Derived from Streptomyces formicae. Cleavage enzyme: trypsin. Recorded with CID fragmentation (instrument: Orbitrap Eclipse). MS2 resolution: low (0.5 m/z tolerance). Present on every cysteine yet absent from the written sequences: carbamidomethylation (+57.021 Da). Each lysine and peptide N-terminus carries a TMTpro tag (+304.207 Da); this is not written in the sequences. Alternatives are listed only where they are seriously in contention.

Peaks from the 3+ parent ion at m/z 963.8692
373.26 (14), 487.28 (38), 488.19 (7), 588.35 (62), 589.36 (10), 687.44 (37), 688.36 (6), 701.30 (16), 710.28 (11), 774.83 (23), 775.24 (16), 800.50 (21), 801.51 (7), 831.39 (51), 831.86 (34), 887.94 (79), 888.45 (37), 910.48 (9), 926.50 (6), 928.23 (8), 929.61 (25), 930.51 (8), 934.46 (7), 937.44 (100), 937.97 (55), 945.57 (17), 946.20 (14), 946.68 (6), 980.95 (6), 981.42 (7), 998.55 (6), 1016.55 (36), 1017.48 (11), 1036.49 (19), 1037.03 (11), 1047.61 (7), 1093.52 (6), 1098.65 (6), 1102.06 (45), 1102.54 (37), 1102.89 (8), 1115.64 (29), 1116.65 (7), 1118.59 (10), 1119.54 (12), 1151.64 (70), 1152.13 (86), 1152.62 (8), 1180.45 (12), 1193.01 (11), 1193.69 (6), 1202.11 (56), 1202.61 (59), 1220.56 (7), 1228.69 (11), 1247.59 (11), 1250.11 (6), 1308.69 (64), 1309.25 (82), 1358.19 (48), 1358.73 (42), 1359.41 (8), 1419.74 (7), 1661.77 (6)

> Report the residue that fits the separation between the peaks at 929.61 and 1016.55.
With a residue mass of 87.03, serine (S) matches the gap of 86.94.

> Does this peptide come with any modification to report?
Negative.

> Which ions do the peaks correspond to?
b15 2+ 937.44 | b19 2+ 1152.13 | b14 2+ 887.94 | b22 2+ 1308.69 | y5 588.35 | b20 2+ 1202.61 | b13 2+ 831.39 | b23 2+ 1358.19 | b18 2+ 1102.06 | y4 487.28 | y6 687.44 | y9 1016.55 | y10 1115.64 | y8 929.61 | b12 2+ 774.83 | y7 800.50 | b17-H2O 2+ 1036.49 | y3 373.26 | y9 isotope 1017.48 | b9 1247.59 | y11 1228.69 | b11 2+ 710.28 | y5 isotope 589.36 | b8 1118.59 | y8 isotope 930.51 | b11 1419.74 | y4 isotope 488.19 | b6 934.46 | y10 isotope 1116.65 | y7 isotope 801.51 | b7 1047.61 | b13 1661.77 | b16 2+ 980.95 | y6 isotope 688.36 | y10-NH3 1098.65 | b21-H2O 2+ 1250.11 | y9-H2O 998.55

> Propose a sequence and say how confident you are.
DWSLGALAETAELLVSELVTNVVR, 99%

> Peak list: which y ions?
y3, y4, y5, y6, y7, y8, y9, y10 and y11.

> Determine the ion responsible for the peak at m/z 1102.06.
m/z 1102.06 corresponds to b18 2+, i.e. the first 18 residues (DWSLGALAETAELLVSEL), charge 2+.